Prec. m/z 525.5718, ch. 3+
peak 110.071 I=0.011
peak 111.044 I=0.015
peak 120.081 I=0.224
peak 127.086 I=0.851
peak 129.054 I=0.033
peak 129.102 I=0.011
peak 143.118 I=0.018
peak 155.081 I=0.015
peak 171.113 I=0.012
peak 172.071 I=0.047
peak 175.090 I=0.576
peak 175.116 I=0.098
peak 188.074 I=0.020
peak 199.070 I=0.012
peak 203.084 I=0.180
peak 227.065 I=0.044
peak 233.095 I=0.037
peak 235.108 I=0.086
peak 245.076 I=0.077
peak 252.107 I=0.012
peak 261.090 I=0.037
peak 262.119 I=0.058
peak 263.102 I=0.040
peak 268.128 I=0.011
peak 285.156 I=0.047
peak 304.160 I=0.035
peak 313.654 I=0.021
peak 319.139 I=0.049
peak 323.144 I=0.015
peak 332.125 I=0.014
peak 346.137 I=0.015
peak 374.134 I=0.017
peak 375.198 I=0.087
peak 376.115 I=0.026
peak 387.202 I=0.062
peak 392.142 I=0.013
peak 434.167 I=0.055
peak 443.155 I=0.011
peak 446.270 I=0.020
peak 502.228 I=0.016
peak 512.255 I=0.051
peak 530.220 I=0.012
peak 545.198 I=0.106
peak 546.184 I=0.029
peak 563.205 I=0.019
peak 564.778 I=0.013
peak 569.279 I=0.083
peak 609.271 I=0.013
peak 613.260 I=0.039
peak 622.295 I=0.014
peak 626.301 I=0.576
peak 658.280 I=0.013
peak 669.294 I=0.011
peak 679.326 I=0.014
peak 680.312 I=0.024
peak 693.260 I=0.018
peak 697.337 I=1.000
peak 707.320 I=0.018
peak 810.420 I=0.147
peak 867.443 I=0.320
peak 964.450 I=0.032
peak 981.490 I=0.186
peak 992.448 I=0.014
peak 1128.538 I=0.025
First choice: AMEDFNGLAGGHAER, probability 0.99
Modified residues: none | Bonds covered: 13 of 14 | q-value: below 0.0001 | Protein: PH domain-containing protein (SMACR_06313, A0A8S9A2Y7) | Residues: 234-248 | Residues the ladder does not order: A1-M2
Fragment annotation:
| m/z | ion |
|---|---|
| 175.116 | y1 |
| 304.160 | y2 |
| 375.198 | y3 |
| 512.255 | y4 |
| 569.279 | y5 |
| 626.301 | y6 |
| 313.654 | y6^2+ |
| 697.337 | y7 |
| 810.420 | y8 |
| 867.443 | y9 |
| 981.490 | y10 |
| 1128.538 | y11 |
| 564.778 | y11^2+ |
| 622.295 | y12^2+ |
| 203.084 | b2 |
| 332.125 | b3 |
| 609.271 | y6-NH3 |
| 679.326 | y7-H2O |
| 680.312 | y7-NH3 |
| 964.450 | y10-NH3 |
| 175.090 | a2 |
| 143.118 | GL-CO internal |
| 171.113 | GL internal |
| 172.071 | NG internal |
| 227.065 | ED-H2O internal |
| 233.095 | ME-CO internal |
| 235.108 | DF-CO internal |
| 245.076 | ED internal |
| 252.107 | GGH internal |
| 261.090 | ME internal |
| 262.119 | FN internal |
| 263.102 | DF internal |
| 285.156 | NGL internal |
| 319.139 | FNG internal |
| 323.144 | AGGH internal |
| 374.134 | EDF-H2O internal |
| 376.115 | MED internal |
| 392.142 | EDF internal |
| 434.167 | DFNG internal |
| 110.071 | immonium H |
| 120.081 | immonium F |

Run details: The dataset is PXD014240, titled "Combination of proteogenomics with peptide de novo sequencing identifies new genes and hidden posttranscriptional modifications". The origin of the sample is Sordaria macrospora. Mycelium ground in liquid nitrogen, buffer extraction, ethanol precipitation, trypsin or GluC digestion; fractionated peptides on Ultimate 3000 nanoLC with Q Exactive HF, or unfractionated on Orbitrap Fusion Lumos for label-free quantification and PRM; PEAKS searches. The sample: strain: R19027 (wild type); genotype: wild type; genome: PRJNA391581; material: mycelium; time: 7 days; medium: BMM liquid medium; method: trypsin digestion, pH 8. The proteins had been digested by trypsin.